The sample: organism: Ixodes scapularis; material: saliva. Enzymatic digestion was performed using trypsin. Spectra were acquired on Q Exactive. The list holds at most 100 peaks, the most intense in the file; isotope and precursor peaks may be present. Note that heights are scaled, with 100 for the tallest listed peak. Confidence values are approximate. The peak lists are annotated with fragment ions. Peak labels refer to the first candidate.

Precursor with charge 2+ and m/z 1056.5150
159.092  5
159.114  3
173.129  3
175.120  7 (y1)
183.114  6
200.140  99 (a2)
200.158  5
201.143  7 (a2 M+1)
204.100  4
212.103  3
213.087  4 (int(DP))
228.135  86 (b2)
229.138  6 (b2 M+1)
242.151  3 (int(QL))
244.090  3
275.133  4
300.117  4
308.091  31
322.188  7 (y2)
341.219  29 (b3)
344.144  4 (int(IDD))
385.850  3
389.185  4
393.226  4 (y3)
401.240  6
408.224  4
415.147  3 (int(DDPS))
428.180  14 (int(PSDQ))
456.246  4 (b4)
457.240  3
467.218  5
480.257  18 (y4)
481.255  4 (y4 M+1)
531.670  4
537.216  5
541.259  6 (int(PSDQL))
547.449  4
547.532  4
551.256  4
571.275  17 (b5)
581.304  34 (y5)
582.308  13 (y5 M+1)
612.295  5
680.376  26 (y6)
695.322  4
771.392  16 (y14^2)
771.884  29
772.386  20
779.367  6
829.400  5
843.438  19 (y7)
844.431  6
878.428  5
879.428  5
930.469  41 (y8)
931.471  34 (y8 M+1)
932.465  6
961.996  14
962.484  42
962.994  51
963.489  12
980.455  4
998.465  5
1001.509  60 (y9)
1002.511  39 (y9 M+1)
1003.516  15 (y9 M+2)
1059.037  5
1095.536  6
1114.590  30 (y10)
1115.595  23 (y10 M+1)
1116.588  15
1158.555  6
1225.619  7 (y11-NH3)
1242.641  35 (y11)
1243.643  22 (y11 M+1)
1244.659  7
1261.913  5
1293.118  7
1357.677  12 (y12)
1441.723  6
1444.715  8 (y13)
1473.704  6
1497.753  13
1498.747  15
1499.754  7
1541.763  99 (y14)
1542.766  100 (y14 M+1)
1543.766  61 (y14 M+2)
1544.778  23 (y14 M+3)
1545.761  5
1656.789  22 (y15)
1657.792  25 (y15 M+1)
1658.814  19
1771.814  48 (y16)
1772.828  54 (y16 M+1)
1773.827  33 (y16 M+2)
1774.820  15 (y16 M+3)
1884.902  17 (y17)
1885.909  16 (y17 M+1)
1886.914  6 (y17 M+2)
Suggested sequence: NIIDDPSDQLASYVTSAFR
Posterior probability: 0.99
Other candidates: none found
Mods: none
Chemical formula: C92H142N24O33
Theoretical neutral mass: 2111.0171 Da
Precursor mass error: -0.8 ppm
Explained intensity: 74%
Cleavages seen: 17 of 18
Neutral mass: 2111.015 Da
Order not shown by the fragments: N1-I2